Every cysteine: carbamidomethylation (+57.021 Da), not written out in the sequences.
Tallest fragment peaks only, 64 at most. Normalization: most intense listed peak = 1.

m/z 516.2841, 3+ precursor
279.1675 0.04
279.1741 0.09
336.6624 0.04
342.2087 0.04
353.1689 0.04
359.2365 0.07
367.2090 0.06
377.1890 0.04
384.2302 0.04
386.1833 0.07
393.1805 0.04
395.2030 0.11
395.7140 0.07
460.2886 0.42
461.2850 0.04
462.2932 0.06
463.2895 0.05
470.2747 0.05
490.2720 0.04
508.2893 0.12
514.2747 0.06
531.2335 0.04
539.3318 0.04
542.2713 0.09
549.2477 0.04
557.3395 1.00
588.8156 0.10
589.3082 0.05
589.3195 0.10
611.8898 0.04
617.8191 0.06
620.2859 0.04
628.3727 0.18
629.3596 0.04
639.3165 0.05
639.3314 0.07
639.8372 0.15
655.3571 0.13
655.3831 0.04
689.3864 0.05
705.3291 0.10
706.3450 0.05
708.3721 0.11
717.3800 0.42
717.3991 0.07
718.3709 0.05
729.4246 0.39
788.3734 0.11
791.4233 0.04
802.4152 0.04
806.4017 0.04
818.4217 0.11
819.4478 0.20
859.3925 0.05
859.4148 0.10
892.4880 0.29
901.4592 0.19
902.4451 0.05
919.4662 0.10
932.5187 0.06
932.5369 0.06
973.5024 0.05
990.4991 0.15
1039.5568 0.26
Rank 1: LGVTHFYTAPTAIR 0.99
PTMs: none | Elemental formula: C72H111N19O19 | Calculated monoisotopic mass: 1545.8304 Da | Precursor mass error: +0.1 ppm | Observed mass: 1545.830 Da | Residues whose order the peaks leave open: G2-V3, A12-R14
Identified fragments:
* 557.3395 = y5+
* 717.3800 = y13++
* 460.2886 = y4+
* 729.4246 = y7+
* 892.4880 = y8+
* 1039.5568 = y9+
* 901.4592 = b8-H2O+
* 628.3727 = y6+
* 990.4991 = b9+
* 655.3571 = b6+
* 508.2893 = b5+
* 395.2030 = GVTH internal
* 818.4217 = b7+
* 708.3721 = y13-H2O++
* 589.3195 = y10++ isotope
* 919.4662 = b8+
* 588.8156 = y10++
* 279.1741 = y5++
* 639.3314 = y11++
* 359.2365 = y3+
* 386.1833 = THF internal
* 539.3318 = y5-H2O+
* 549.2477 = THFY internal
* 342.2087 = y3-NH3+
* 490.2720 = b5-H2O+

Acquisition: Origin (species): Candidatus Lokiarchaeum ossiferum. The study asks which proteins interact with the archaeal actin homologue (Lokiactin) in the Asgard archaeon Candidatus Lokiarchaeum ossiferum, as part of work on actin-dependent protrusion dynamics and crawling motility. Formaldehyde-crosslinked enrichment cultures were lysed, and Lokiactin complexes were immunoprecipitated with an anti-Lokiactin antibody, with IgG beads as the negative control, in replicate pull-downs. Sample details: material: formaldehyde-crosslinked cell lysate; treatment: anti-Lokiactin antibody pull-down; extract: immunoprecipitation, on-bead digest. Cleavage enzyme: trypsin. MS used: timsTOF HT.